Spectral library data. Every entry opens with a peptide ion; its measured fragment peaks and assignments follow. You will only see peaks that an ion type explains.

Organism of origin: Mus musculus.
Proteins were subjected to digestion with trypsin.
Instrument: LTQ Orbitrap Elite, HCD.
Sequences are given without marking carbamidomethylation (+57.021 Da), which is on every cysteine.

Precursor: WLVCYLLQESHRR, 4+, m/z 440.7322
133.043 = 2% (imm(C(cam)))
136.076 = 27% (imm(Y))
159.092 = 5% (imm(W))
175.119 = 8% (y1)
242.150 = 2% (int. LQ)
260.107 = 3% (int. VC)
272.175 = 8% (a2)
278.159 = 4% (y4 2+)
296.106 = 2% (int. CY-CO)
300.171 = 10% (b2)
309.170 = 2% (y7 3+)
324.102 = 2% (int. CY)
342.681 = 5% (y5 2+)
373.191 = 2% (int. LVC)
397.705 = 4% (y6-H2O 2+)
398.199 = 9% (y6-NH3 2+)
399.239 = 6% (b3)
406.710 = 30% (y6 2+)
423.169 = 2% (int. VCY)
454.246 = 3% (y7-H2O 2+)
454.740 = 7% (y7-NH3 2+)
463.252 = 100% (y7 2+)
511.281 = 2% (y8-NH3 2+)
519.794 = 31% (y8 2+)
531.277 = 2% (a4)
538.286 = 2% (y4-NH3)
559.270 = 8% (b4)
601.325 = 11% (y9 2+)
667.327 = 3% (y5-NH3)
681.340 = 8% (y10 2+)
694.338 = 3% (a5)
722.333 = 6% (b5)
835.416 = 1% (b6)
Estimated confidence: 0.99